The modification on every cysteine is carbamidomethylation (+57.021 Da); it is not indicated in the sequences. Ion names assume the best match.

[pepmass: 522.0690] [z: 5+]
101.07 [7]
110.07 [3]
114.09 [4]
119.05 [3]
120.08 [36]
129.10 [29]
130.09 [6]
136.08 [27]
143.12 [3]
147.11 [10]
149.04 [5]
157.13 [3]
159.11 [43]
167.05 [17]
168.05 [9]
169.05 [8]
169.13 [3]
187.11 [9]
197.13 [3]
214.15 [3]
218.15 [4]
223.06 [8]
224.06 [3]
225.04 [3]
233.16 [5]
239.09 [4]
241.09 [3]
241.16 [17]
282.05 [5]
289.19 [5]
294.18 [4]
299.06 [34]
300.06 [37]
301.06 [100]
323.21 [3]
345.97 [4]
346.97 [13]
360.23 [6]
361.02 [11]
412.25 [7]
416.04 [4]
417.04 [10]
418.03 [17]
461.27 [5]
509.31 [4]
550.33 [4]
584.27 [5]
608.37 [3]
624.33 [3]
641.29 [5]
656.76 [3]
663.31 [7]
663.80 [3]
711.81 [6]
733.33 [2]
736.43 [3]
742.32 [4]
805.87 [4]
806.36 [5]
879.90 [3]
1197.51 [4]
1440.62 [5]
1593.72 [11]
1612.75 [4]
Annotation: 159.11 is a_2, 120.08 is immonium F, 129.10 is y_1-H2O, 136.08 is immonium Y, 147.11 is y_1, 187.11 is b_2, 412.25 is b_4, 101.07 is immonium Q, 130.09 is y_1-NH3, 360.23 is y_4, 711.81 is y_14-H2O²⁺, 1440.62 is y_14, 289.19 is y_3, 218.15 is y_2, 509.31 is b_5, 805.87 is y_16²⁺, 294.18 is int. PPV, 736.43 is b_7, 323.21 is int. KPP, 608.37 is b_6
What it could be:
1. SVKPPVQLFGLEGTYASALYSAAAK with a calcium ion in place of two protons (+37.947 Da); the site is not settled (prob. 0.40)
Observed mass: 2605.309 Da

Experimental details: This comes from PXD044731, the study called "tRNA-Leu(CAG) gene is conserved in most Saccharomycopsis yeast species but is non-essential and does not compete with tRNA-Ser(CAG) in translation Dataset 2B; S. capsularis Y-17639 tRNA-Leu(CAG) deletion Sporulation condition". The analysed material came from Saccharomycopsis capsularis. Proteolysis: trypsin. These spectra were measured on Q Exactive. The peak lists were processed by MaxQuant, which moves fragments of known charge to their 1+ m/z.